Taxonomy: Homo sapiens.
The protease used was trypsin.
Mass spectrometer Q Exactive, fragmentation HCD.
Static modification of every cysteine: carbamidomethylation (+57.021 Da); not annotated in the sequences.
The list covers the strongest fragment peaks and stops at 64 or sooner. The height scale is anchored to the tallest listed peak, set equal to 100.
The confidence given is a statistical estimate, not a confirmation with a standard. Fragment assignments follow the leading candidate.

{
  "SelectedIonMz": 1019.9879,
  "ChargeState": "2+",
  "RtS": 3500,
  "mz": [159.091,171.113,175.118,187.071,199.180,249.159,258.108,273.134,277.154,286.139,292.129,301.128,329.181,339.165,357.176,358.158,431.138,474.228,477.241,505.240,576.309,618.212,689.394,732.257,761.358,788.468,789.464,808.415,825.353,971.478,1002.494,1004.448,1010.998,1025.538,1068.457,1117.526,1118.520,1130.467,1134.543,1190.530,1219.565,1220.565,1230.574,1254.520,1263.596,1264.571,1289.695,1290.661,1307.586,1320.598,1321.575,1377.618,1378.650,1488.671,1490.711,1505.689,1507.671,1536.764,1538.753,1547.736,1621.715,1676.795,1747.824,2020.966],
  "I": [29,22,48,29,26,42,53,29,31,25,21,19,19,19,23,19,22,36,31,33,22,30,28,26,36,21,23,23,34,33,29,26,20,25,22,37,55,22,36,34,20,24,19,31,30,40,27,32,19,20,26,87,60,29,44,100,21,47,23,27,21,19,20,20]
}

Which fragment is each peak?
mz,ion
808.415,b7
971.478,b8 +Y
1134.543,b9 +Y
1263.596,b10 +E
1320.598,b11 +G
1377.618,b12 +G
1490.711,b13 +I
1547.736,b14 +G
1676.795,b15 +E
1747.824,b16 +A
474.228,y5-H2O
199.180,a2
1010.998,precursor-H2O²⁺
258.108,internal GEA
357.176,internal EGGI

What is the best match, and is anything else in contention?
ILTVEDHYYEGGIGEAVSS [0.99]

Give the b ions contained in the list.
b7, b8, b9, b10, b11, b12, b13, b14, b15 and b16.

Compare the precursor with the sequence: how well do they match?
The theoretical m/z is 1019.9838, which gives an error of +4.0 ppm.

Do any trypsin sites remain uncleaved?
There are none.

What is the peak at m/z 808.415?
It is b7 at m/z 808.415: the first 7 residues (ILTVEDH), charge 1+.